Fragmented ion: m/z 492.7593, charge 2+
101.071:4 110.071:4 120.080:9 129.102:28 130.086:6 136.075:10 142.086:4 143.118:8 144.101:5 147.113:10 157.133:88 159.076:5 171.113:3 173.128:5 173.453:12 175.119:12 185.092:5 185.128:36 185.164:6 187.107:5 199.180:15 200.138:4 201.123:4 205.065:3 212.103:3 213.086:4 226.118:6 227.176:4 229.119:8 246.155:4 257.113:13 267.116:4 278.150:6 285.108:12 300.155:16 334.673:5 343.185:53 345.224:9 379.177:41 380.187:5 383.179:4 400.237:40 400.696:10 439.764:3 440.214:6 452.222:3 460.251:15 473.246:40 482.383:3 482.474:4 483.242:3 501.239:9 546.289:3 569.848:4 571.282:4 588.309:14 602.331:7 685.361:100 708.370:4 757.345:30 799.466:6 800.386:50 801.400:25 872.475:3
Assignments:
* 101.071 = immonium Q
* 143.118 = internal-VA-CO
* 157.133 = a2
* 171.113 = internal-VA
* 175.119 = y1
* 185.092 = internal-DP-CO
* 185.128 = b2
* 201.123 = internal-ID-CO
* 213.086 = internal-DP
* 226.118 = internal-PQ
* 229.119 = internal-ID
* 246.155 = y2
* 300.155 = b3
* 334.673 = y6-NH3^2
* 343.185 = y6^2
* 345.224 = y3
* 400.696 = y7^2
* 440.214 = internal-PQDV
* 460.251 = y4
* 571.282 = y5-NH3
* 588.309 = y5
* 685.361 = y6
* 800.386 = y7
Call: AIDPQDVAR
Estimated confidence: 0.99
Other possibilities: none found
Calculated monoisotopic mass: 983.5036 Da | Source protein: Probable endonuclease 4 (nfo, C0CT14) | Position in protein: 43-51

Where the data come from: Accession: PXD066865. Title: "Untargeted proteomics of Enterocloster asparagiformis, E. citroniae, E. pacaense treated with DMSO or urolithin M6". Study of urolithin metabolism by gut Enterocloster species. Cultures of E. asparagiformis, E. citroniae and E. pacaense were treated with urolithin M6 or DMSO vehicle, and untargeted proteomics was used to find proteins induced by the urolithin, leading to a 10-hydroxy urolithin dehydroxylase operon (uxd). Sample details: material: cell lysate; treatment: vehicle (DMSO); time: 4 h. The protein sample was treated with trypsin for digestion. The peptides were measured on Orbitrap Fusion.